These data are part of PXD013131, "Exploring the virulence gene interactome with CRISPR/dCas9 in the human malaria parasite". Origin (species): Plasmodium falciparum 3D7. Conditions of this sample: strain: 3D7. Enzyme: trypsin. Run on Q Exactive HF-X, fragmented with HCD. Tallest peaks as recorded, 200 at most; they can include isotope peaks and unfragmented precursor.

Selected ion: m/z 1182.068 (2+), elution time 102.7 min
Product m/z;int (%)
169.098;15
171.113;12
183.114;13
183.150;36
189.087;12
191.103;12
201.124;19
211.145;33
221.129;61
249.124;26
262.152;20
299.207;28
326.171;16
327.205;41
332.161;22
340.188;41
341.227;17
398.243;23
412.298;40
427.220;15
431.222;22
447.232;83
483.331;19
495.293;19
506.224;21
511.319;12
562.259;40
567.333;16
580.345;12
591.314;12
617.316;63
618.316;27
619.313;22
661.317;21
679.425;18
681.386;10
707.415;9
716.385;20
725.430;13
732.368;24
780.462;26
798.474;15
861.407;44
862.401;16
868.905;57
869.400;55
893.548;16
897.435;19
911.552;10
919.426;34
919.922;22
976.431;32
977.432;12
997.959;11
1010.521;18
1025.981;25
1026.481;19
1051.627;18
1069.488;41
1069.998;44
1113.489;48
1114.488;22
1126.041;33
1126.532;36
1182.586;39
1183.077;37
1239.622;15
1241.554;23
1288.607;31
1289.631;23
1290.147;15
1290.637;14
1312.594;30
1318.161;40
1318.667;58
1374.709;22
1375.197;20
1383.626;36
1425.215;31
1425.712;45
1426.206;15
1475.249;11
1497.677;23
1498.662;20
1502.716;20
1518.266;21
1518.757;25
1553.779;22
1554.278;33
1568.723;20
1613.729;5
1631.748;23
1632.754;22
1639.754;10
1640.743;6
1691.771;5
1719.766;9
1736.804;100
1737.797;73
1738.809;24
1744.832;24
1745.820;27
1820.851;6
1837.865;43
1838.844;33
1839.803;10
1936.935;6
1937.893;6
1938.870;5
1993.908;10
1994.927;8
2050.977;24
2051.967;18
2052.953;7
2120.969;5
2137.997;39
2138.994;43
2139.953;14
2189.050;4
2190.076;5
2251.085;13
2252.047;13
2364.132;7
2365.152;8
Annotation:
- y8, 897.44
- y9 +L, 1010.52
- y11 +YD, 1288.61
- y13 +DV, 1502.72
- y14 +E, 1631.75
- y15 +L, 1744.83
- b4, 506.22
- y3-H2O, 299.21
- y14-H2O, 1613.73
- y14 isotope, 1632.75
Suggested sequence: IYDNILEDVYDLSNESYGIK
Certainty: highly likely, 90%
Other contenders: none
Mods: none | Elemental formula: C106H159N23O38 | Monoisotopic mass: 2362.1216 Da | Protein: Ras-related protein Rab-2 (PF3D7_1231100, Q8I5A9) | Residues: 167-186 | Species: Plasmodium falciparum | Order not shown by the fragments: I1-N4, D8-V9, Y10-D11, S13-K20